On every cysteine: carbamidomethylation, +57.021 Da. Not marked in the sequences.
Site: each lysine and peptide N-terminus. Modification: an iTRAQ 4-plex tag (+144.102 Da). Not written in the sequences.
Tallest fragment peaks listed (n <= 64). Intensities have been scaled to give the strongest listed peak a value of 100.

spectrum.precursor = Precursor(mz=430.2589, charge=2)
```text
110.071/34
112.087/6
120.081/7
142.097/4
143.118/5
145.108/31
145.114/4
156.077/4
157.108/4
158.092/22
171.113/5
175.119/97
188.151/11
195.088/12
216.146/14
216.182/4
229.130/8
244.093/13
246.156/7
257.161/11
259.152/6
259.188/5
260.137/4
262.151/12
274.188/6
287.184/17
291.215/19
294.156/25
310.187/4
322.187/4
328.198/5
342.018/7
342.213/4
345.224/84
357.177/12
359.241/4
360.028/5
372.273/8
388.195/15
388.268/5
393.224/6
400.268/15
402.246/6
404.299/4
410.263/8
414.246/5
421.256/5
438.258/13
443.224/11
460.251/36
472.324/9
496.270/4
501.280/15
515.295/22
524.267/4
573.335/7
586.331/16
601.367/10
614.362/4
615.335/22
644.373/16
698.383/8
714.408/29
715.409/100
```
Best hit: AALN(deam)AVR
Estimated probability: 99%
Alternative assignments: -
Monoisotopic mass: 858.5045 Da
Precursor mass error: -1.5 ppm
Intensity explained: 50%
Backbone bonds with an ion: 6 of 6
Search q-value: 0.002
Assigned peaks: [(175.12, "y1"), (274.19, "y2"), (345.22, "y3"), (460.25, "y4"), (573.34, "y5"), (644.37, "y6"), (216.15, "b1"), (287.18, "b2"), (400.27, "b3"), (515.30, "b4"), (586.33, "b5"), (157.11, "y1-H2O"), (158.09, "y1-NH3"), (257.16, "y2-NH3"), (328.20, "y3-NH3"), (443.22, "y4-NH3"), (188.15, "a1"), (259.19, "a2"), (372.27, "a3"), (421.26, "parent-H2O++"), (143.12, "int. AV-CO"), (171.11, "int. AV"), (112.09, "immonium R-NH3"), (145.11, "intact tag")]

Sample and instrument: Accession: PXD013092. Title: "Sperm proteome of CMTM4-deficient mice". The sample was taken from Mus musculus. Sample conditions: material: sperm; itraq mix: Cmtm4 knockout and wild type. Protein cleavage by trypsin. Instrument of acquisition: Q Exactive.